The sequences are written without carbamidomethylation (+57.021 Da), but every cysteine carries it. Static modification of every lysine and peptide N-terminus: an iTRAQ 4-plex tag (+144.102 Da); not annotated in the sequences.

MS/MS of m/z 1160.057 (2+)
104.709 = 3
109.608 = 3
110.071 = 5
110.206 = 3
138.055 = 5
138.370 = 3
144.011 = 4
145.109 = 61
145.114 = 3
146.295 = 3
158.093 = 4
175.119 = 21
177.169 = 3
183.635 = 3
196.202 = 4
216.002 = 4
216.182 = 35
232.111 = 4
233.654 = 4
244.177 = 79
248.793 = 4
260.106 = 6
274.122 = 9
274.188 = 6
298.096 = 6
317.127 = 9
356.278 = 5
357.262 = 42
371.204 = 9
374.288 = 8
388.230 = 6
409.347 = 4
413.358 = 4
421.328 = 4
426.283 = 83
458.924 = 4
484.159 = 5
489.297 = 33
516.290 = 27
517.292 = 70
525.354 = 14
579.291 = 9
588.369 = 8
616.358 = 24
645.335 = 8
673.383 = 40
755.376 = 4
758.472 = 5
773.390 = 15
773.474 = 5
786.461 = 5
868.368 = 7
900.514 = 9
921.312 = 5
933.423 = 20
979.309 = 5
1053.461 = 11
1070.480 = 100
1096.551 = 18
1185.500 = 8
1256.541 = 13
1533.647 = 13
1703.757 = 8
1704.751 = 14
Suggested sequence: VICVGLNYADHCQEQNVR - near certain
Modified residues: only the fixed ones | Molecular formula: C94[13C]3H155N30[15N]O31S2 | Share of listed intensity explained: 77% | Bond coverage: 17 of 17 | Protein: Oxaloacetate tautomerase Fahd2a, mitochondrial (Fahd2a, Q3TC72) | Precursor neutral mass: 2318.099 Da
Labelled peaks: y8 1070.48, b1 244.18, b3 517.29, intact tag 145.11, b2 357.26, b5 673.38, a1 216.18, a3 489.30, y4 516.29, b4 616.36, y1 175.12, y7 933.42, y6 773.39, y14 iso1 1704.75, y10 1256.54, y12 1533.65, y8-NH3 1053.46, IC internal 274.12, y3-NH3 371.20, b7 900.51, CVG internal 317.13, y14 1703.76, a4 588.37, y5 645.34, y9 1185.50, y3 388.23, y2 274.19, CV internal 260.11, HC internal 298.10, ADHC internal 484.16, b6 786.46, a6 758.47, imm H 110.07, y6-H2O 755.38, y1-NH3 158.09, CV-CO internal 232.11

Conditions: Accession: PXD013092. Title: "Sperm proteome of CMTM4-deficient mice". The sample under study is from Mus musculus. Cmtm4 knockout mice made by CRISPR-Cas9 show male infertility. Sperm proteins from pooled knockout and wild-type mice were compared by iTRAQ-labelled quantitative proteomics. The sample: material: sperm; itraq mix: Cmtm4 knockout and wild type. Enzymatic digestion was performed using trypsin. Analysis was carried out on Q Exactive.